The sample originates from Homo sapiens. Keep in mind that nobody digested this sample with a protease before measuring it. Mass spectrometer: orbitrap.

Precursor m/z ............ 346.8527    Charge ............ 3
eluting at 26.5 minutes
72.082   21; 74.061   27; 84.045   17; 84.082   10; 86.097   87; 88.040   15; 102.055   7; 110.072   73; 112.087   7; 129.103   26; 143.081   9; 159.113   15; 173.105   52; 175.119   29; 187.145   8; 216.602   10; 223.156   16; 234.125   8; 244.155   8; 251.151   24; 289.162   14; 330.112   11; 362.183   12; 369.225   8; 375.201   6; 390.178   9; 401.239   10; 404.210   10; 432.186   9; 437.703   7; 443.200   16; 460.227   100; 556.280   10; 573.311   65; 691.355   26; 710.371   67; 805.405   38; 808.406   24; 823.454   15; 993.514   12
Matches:
- NTLHIGNNR	very strong, 99%
Calculated monoisotopic mass: 1037.5366 Da
Precursor error: -0.4 ppm
Matched intensity: 59%
Backbone bonds with an ion: 6 of 8
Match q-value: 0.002
Observed mass: 1037.536 Da
Assigned peaks: 74.06 (T immonium) | 86.10 (L/I immonium) | 110.07 (H immonium) | 112.09 (R-17 immonium) | 175.12 (y(1)) | 223.16 (int. LH-28) | 251.15 (int. LH) | 289.16 (y(2)) | 443.20 (y(4)-17) | 460.23 (y(4)) | 556.28 (y(5)-17) | 573.31 (y(5)) | 710.37 (y(6)) | 823.45 (y(7))